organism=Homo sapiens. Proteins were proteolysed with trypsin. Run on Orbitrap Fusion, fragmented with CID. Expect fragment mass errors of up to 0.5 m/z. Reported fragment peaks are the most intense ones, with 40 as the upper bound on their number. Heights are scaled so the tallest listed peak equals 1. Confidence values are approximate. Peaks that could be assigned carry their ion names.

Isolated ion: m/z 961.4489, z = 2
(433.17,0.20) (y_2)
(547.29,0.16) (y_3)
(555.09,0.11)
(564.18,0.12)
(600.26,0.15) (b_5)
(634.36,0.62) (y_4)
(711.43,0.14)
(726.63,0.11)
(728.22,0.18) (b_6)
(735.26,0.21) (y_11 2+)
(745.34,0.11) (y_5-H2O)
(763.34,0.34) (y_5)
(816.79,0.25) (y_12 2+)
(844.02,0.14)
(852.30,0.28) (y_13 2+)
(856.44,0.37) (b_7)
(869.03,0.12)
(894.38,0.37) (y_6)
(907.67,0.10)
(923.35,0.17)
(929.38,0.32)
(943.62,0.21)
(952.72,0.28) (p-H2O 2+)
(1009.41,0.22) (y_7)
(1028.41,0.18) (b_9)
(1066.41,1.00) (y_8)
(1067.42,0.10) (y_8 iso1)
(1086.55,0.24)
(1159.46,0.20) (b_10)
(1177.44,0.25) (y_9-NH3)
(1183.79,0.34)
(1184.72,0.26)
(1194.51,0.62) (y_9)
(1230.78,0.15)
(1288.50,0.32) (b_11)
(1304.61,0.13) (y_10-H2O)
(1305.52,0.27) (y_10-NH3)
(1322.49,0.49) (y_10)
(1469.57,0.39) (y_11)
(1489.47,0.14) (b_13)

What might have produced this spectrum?
FAAYFQQGDMESNGK[+229.1629] (very strong)

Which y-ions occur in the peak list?
y2, y3, y4, y5, y6, y7, y8, y9, y10, y11, y12 and y13.